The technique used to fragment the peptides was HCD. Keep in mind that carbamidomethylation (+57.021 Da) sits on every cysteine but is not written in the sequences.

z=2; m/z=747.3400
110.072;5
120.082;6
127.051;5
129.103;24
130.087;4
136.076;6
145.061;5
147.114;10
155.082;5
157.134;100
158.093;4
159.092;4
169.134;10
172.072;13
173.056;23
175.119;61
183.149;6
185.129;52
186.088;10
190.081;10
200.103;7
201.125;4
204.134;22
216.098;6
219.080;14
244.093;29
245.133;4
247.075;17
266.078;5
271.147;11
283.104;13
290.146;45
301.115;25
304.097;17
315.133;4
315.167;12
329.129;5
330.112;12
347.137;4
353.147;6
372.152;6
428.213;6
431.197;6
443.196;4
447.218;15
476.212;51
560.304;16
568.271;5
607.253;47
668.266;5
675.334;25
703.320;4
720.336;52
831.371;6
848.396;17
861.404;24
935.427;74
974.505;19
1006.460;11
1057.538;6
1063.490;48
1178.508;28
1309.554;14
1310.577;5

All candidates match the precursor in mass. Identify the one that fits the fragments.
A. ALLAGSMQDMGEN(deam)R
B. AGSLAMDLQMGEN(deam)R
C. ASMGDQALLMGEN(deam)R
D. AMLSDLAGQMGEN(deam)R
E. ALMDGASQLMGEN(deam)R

Option E: ALMDGASQLMGEN(deam)R. Tally of matched b and y ions: 6 for A, 6 for B, 6 for C, 5 for D and 13 for E.

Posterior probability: 99%
Fragment assignments: internal DG-28 at 145.061, a2 at 157.134, y1-17 at 158.093, internal DG at 173.056, y1 at 175.119, b2 at 185.129, internal SQ at 216.098, internal MD-28 at 219.080, internal DGA at 244.093, internal LM at 245.133, internal MD at 247.075, y2 at 290.146, internal MDG at 304.097, b4 at 431.197, y4 at 476.212, y5 at 607.253, y6 at 720.336, y7-17 at 831.371, y7 at 848.396, y8 at 935.427, y9 at 1006.460, y10 at 1063.490, y11 at 1178.508, y12 at 1309.554